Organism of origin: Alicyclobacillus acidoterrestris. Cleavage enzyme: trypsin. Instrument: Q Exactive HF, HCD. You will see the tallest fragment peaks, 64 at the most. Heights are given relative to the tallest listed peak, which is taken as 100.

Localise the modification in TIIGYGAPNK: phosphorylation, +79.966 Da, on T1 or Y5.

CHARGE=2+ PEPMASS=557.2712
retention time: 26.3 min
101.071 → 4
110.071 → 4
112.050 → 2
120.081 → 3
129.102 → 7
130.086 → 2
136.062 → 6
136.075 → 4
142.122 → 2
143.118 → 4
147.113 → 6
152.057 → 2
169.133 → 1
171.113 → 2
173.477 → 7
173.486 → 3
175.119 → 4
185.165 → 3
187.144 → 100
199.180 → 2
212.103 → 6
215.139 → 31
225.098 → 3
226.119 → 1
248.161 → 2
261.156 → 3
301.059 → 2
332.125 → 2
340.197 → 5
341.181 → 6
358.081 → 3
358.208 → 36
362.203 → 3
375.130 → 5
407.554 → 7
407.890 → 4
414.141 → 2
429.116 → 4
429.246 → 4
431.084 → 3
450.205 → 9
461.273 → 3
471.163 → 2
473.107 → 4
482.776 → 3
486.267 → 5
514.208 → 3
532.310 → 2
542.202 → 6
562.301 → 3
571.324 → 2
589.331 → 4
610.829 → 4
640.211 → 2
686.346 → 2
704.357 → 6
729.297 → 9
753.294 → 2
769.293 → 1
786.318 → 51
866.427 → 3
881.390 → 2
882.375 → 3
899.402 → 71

Y5 bears the modification, and the peptide is TIIGY(ph)GAPNK. The evidence from b2 at 215.139, y7 at 786.318 and y8 at 899.402 fits Y5 and not T1.

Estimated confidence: 0.99
Ion assignments: 129.102 (y1-18), 130.086 (y1-17), 136.075 (imm(Y)), 143.118 (internal IG-28), 147.113 (y1), 171.113 (internal IG), 187.144 (a2), 212.103 (internal PN), 215.139 (b2), 226.119 (internal GAP), 261.156 (y2), 301.059 (internal GY(ph)), 340.197 (y3-18), 341.181 (y3-17), 358.081 (internal GY(ph)G), 358.208 (y3), 414.141 (internal IGY(ph)), 429.116 (internal GY(ph)GA), 429.246 (y4), 450.205 (y8(2+)), 471.163 (internal IGY(ph)G), 486.267 (y5), 729.297 (y6), 769.293 (y7-17), 786.318 (y7), 882.375 (y8-17), 899.402 (y8)